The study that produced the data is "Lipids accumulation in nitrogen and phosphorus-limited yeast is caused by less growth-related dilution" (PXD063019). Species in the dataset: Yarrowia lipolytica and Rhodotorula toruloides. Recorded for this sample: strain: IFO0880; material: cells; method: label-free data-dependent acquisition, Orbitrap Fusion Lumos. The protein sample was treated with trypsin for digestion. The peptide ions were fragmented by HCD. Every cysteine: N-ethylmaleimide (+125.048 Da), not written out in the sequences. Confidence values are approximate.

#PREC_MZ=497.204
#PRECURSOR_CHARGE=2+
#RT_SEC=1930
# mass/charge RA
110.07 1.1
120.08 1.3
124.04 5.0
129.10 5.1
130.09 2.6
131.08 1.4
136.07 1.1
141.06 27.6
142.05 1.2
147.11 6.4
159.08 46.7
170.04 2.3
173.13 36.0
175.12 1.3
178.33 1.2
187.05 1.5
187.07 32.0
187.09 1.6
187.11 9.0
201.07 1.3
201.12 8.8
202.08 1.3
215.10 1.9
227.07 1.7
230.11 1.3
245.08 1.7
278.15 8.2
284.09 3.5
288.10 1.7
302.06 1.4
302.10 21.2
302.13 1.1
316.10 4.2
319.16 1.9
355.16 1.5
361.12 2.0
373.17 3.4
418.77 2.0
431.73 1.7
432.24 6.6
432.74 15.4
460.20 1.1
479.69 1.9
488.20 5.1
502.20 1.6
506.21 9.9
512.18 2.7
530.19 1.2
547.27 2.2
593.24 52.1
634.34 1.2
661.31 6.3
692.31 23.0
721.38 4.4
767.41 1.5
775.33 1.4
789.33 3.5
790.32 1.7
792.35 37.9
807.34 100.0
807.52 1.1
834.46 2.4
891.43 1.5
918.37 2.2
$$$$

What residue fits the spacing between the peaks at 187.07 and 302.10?
The residue matching the gap of 115.03 is aspartate (D), residue mass 115.03.

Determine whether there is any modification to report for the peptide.
The answer is no.

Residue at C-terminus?
K = lysine.

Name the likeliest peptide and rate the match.
GEDVSCMK 99%

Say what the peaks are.
129.10 y1-H2O | 130.09 y1-NH3 | 147.11 y1 | 159.08 a2 | 187.07 b2 | 187.11 int VS | 215.10 int DV | 227.07 int ED-H2O | 245.08 int ED | 278.15 y2 | 284.09 b3-H2O | 288.10 int SC-CO | 302.10 b3 | 302.13 int DVS | 316.10 int SC | 460.20 a5 | 488.20 b5 | 506.21 y3 | 530.19 int DVSC | 593.24 y4 | 692.31 y5 | 789.33 y6-H2O | 807.34 y6 | 918.37 y7-H2O

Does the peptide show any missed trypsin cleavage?
No missed sites.